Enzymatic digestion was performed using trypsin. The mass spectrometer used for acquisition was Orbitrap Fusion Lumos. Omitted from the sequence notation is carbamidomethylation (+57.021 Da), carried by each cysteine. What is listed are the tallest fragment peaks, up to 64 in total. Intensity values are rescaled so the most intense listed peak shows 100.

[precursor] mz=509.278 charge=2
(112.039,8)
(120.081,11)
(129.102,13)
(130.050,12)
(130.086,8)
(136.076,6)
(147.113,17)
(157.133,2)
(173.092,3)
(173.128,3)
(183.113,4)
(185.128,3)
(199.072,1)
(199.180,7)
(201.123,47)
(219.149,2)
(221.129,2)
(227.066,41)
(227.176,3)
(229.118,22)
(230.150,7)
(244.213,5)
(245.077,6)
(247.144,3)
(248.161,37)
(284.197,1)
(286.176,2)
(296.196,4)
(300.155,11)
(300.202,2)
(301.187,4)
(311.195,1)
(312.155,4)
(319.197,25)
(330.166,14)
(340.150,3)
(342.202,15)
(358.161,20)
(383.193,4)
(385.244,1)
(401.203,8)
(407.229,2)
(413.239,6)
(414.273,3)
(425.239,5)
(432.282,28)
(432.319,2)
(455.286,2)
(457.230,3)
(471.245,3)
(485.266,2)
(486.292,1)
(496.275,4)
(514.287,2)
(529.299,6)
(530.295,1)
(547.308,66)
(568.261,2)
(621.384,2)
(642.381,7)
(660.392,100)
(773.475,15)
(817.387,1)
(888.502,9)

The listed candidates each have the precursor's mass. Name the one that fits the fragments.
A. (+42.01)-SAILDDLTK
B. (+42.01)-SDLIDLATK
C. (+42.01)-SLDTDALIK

Answer: B

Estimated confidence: almost certain
Identified fragments: 129.102: y1-H2O, 130.050: b1, 130.086: y1-NH3, 147.113: y1, 157.133: int(LA-CO), 173.092: int(AT), 185.128: int(LA), 199.180: int(LI-CO), 201.123: int(DL-CO), 227.066: b2-H2O, 227.176: int(LI), 229.118: int(DL), 230.150: y2-H2O, 245.077: b2, 248.161: y2, 286.176: int(LAT), 300.155: int(DLA), 301.187: y3-H2O, 319.197: y3, 330.166: a3, 340.150: b3-H2O, 342.202: int(DLI), 358.161: b3, 401.203: int(DLAT), 413.239: int(IDLA), 414.273: y4-H2O, 432.282: y4, 455.286: int(LIDL), 457.230: int(DLID), 471.245: b4, 529.299: y5-H2O, 547.308: y5, 568.261: b5-H2O, 642.381: y6-H2O, 660.392: y6, 773.475: y7, 888.502: y8